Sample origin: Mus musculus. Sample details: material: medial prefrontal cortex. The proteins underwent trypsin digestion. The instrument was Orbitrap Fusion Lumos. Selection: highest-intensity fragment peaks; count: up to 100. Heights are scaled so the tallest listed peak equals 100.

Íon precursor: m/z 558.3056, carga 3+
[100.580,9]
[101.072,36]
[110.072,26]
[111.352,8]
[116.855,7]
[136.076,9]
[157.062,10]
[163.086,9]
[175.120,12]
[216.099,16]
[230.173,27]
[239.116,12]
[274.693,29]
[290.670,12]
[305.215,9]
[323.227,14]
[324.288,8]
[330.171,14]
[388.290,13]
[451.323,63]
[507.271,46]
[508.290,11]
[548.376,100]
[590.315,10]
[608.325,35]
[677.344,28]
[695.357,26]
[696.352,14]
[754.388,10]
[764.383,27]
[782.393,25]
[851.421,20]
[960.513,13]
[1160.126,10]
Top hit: (+304.21)-SDTSSSQQPK(+304.21), 99%
Formula: C57[13C]14H119N15[15N]4O26; Mass error: +1.5 ppm; Intensity explained: 63%; Bond coverage: 6 of 9; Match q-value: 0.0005; Protein match: Protein piccolo (Pclo, Q9QYX7); Residues: 1282-1291; Precursor neutral mass: 1671.895 Da
Fragment assignments: 101.072 (imm. Q), 216.099 (internal-SQ), 274.693 (y2²⁺), 305.215 (intact tag), 451.323 (y1), 507.271 (b2), 548.376 (y2), 590.315 (b3-H2O), 608.325 (b3), 677.344 (b4-H2O), 695.357 (b4), 764.383 (b5-H2O), 782.393 (b5)